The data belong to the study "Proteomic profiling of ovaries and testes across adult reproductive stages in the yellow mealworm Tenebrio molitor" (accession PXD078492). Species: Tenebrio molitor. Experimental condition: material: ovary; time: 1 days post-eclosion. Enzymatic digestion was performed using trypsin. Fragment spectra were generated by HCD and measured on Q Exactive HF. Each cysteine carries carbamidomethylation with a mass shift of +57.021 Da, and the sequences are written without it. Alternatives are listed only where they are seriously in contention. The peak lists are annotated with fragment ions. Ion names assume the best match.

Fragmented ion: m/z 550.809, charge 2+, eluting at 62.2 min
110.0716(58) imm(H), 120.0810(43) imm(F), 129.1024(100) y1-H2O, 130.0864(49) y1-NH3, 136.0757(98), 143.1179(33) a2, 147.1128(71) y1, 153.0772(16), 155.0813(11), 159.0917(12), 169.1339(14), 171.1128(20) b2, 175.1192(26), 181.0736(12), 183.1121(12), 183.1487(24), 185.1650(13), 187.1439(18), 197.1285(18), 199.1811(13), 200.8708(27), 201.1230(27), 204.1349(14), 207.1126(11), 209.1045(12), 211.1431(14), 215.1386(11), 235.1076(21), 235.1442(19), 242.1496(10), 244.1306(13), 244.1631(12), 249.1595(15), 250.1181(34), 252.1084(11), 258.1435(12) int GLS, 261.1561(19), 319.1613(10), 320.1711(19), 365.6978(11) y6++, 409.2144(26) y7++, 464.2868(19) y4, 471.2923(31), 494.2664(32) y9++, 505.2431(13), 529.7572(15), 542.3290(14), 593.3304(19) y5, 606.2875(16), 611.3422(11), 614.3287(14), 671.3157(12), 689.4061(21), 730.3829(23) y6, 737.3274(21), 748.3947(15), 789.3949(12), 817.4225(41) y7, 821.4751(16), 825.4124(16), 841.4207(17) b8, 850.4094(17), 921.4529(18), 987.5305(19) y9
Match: LGLSHEFGLK, confident
Matched intensity: 41%
Backbone bonds with an ion: 8 of 9
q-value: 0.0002
Neutral mass: 1099.603 Da